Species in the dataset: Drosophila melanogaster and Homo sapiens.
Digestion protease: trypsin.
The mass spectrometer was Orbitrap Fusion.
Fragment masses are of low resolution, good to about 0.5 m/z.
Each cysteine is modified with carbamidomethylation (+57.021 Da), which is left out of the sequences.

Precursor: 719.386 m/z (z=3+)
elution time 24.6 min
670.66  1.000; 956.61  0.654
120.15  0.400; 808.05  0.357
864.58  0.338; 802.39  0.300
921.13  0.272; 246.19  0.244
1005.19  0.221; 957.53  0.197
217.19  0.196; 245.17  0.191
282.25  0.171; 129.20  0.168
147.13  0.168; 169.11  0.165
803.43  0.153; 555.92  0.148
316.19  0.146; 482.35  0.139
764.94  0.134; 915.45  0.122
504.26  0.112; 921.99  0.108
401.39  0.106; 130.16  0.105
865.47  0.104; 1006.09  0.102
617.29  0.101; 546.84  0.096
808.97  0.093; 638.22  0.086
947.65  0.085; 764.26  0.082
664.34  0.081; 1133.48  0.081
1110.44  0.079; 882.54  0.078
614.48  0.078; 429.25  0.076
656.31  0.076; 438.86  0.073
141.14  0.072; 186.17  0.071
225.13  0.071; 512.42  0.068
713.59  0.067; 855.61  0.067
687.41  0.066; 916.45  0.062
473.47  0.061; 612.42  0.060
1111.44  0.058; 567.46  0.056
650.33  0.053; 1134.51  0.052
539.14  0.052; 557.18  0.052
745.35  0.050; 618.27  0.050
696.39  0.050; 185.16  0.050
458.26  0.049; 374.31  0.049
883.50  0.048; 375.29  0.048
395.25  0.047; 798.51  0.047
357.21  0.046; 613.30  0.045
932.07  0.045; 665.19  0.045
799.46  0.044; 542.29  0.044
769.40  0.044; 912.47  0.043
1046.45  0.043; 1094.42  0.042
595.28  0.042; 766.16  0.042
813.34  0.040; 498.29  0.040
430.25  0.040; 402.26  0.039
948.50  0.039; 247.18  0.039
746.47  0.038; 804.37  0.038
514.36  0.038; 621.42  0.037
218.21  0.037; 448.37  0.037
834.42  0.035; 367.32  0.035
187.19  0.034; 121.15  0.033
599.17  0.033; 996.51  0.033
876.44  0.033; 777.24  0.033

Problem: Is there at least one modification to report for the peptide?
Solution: No.

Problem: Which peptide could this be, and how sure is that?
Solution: FPALLSHQESMIGKIEEVK
Confidence in the match: almost certain

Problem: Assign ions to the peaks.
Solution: y(18)(3+) or b(18)(3+) (670.66), y(17)(2+) (956.61), imm(F) (120.15), y(14)(2+) (808.05), y(15)(2+) (864.58), y(7) (802.39), y(16)(2+) (921.13), y(2) (246.19), y(18)(2+) (1005.19), a(2) (217.19), b(2) (245.17), y(1)-H2O (129.20), y(1) (147.13), y(7) M+1 (803.43), b(10)(2+) (555.92), b(3) (316.19), y(8) (915.45), y(4) (504.26), y(5) (617.29), b(10)-H2O(2+) (546.84), y(17)-H2O(2+) or b(17)-NH3(2+) (947.65), y(13)(2+) (764.26), b(4) (429.25), b(9)(2+) (512.42), y(8) M+1 (916.45), y(10)(2+) (567.46), y(5) M+1 (618.27), y(3)-H2O (357.21), b(5) (542.29), b(11)(2+) (621.42), b(8)-H2O (876.44)

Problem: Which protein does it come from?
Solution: Large ribosomal subunit protein uL1 (RpL10Ab, Q9VTP4, Drosophila melanogaster), residues 134 to 152.

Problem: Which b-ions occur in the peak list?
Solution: b2, b3, b4, b5, b9, b10 and b11.